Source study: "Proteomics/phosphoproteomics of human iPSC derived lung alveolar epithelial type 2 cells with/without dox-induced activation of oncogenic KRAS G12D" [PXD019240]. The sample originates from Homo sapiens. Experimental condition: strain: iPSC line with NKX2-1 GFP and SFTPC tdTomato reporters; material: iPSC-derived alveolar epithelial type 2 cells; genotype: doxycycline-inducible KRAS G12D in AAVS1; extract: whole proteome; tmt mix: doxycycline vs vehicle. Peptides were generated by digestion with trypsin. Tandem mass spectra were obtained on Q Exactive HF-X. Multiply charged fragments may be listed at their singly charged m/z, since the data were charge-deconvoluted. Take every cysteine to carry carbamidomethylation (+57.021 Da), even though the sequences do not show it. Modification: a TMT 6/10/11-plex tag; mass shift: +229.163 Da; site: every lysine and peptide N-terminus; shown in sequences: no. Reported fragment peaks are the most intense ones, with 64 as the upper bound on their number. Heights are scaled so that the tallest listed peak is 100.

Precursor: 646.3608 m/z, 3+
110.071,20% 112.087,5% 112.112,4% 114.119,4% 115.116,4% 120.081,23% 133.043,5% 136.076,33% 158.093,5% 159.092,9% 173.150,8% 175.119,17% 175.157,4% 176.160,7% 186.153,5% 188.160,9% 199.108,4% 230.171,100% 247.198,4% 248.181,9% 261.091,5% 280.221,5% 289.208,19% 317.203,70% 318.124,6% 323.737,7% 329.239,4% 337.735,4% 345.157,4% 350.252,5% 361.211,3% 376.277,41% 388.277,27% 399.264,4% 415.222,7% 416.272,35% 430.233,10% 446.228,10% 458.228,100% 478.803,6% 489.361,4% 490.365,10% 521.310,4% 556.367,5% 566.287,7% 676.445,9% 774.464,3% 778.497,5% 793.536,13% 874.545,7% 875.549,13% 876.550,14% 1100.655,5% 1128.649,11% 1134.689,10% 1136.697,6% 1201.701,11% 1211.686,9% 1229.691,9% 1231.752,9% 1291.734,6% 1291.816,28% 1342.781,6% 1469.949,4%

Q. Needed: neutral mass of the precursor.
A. M = (m/z − 1.00728) × 3 = 1936.061 Da.

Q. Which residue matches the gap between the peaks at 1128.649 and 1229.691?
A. It works out to 101.042, which fits threonine (T) (residue mass 101.048).

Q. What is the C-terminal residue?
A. R = arginine.

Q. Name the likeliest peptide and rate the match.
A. {"KSFYGSTLFLCR": 0.99}

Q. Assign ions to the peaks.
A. 112.087: imm. R-NH3, 120.081: imm. F, 133.043: imm. C(cam), 136.076: imm. Y, 158.093: y1-NH3, 175.119: y1, 230.171: tag ion, 318.124: y2-NH3, 337.735: b2++, 521.310: b5++, 793.536: a3, 1100.655: a6, 1128.649: b6, 1201.701: a7, 1211.686: b7-H2O, 1229.691: b7, 1342.781: b8

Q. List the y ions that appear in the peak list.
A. y1.

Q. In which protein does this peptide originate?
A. Fatty acid synthase (FASN, P49327), residues 1393 to 1404.

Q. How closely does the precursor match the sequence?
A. Calculated m/z: 646.3622; error: -2.1 ppm.

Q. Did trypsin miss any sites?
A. It contains 1, located after K1.